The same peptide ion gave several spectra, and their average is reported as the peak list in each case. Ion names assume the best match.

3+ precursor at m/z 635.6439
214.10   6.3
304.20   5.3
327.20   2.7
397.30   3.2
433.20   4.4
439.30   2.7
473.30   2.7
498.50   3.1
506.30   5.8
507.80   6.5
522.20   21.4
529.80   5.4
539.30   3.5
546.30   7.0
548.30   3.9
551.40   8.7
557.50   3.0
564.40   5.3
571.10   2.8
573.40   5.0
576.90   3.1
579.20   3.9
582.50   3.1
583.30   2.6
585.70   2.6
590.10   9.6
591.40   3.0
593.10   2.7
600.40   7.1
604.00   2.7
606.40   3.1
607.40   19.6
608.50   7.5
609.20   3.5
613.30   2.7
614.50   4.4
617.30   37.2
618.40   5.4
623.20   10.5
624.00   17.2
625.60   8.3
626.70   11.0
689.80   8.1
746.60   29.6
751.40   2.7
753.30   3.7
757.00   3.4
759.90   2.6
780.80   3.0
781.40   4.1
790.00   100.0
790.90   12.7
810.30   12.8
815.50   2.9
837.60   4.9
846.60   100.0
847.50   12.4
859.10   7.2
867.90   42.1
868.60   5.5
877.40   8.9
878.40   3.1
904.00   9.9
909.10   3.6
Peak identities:
| m/z | ion |
|---|---|
| 564.40 | y5 |
| 877.40 | y8 +PES |
| 439.30 | y8++ |
| 507.80 | y9++ +H |
| 551.40 | y10++ +S |
| 689.80 | y12++ +LY |
| 746.60 | y13++ +N |
| 790.00 | y14++ +S |
| 846.60 | y15++ +I |
| 214.10 | b2 +VN |
| 327.20 | b3 +I |
| 546.30 | y5-H2O |
| 624.00 | y11-H2O++ |
| 878.40 | y8 M+1 |
Suggested sequence: VNISNLYSHPESVC(cam)SAK (99%)
Mods: carbamidomethylation on C14
Chemical formula: C81H129N23O28S
Monoisotopic mass: 1903.9098 Da
Explained intensity: 46%
Cleavages seen: 8 of 16
Source protein: RbAp48-related WD40 repeat-containing protein prw1 (prw1, O14021)
Location: 120-136

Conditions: The sample was taken from Schizosaccharomyces pombe. Fragmentation method: CID. Fragment masses are of low resolution, good to about 0.5 m/z.